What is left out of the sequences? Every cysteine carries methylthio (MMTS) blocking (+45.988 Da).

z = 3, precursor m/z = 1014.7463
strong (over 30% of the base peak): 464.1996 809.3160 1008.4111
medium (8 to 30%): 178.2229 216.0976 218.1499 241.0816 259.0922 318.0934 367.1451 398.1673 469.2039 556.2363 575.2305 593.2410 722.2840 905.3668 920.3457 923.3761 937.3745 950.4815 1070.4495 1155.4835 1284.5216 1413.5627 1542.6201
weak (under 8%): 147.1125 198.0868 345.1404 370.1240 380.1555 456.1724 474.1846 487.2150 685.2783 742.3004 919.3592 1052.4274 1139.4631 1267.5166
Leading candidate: EGTQASEGYFSQSQEEEFAQSEEPCAK
Match confidence: 0.99
Mods: only the fixed ones
Chemical formula: C126H184N32O52S2
Calculated monoisotopic mass: 3041.2179 Da
Mass error: -0.3 ppm
Bonds covered: 16 of 26
Organism: Mus musculus
Peak annotations: 147.1125 y(1) | 198.0868 internal SQ-H2O | 216.0976 internal SQ | 218.1499 y(2) | 241.0816 internal EE-H2O | 259.0922 internal EE | 318.0934 internal PCA | 345.1404 internal SQE | 367.1451 y(3) | 398.1673 b(4)-H2O | 464.1996 y(4) | 469.2039 b(5)-H2O | 474.1846 internal SQEE | 487.2150 b(5) | 556.2363 b(6)-H2O | 575.2305 y(5)-H2O | 593.2410 y(5) | 685.2783 b(7)-H2O | 722.2840 y(6) | 742.3004 b(8)-H2O | 809.3160 y(7) | 905.3668 b(9)-H2O | 919.3592 y(8)-H2O | 920.3457 y(8)-NH3 | 923.3761 b(9) | 937.3745 y(8) | 1008.4111 y(9) | 1052.4274 b(10)-H2O | 1070.4495 b(10) | 1139.4631 b(11)-H2O | 1155.4835 y(10) | 1267.5166 b(12)-H2O | 1284.5216 y(11) | 1413.5627 y(12) | 1542.6201 y(13)

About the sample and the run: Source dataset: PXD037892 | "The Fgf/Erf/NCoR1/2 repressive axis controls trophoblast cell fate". The sample was prepared from Mus musculus. The study asks how Fgf/Erk signalling inhibition in mouse trophoblast stem cells turns the repressor Erf into a partner of the NCoR1/2 co-repressor complex to drive differentiation. Flag-tagged Erf or Tbl1x was pulled down from nuclear extracts of PD0325901-treated cells and interactors were identified by mass spectrometry. These two runs are Tbl1x-3xFlag pull-downs after PD treatment. Experimental condition: strain: TSGFP trophoblast stem cell line; material: trophoblast stem cells; genotype: Tbl1x-3xFlag overexpression; treatment: PD0325901; dose: 3 µM; extract: anti-FLAG co-immunoprecipitation of nuclear extract, on-bead digest; method: Orbitrap Fusion Lumos. The sample was digested using trypsin. Tandem mass spectra were obtained by HCD.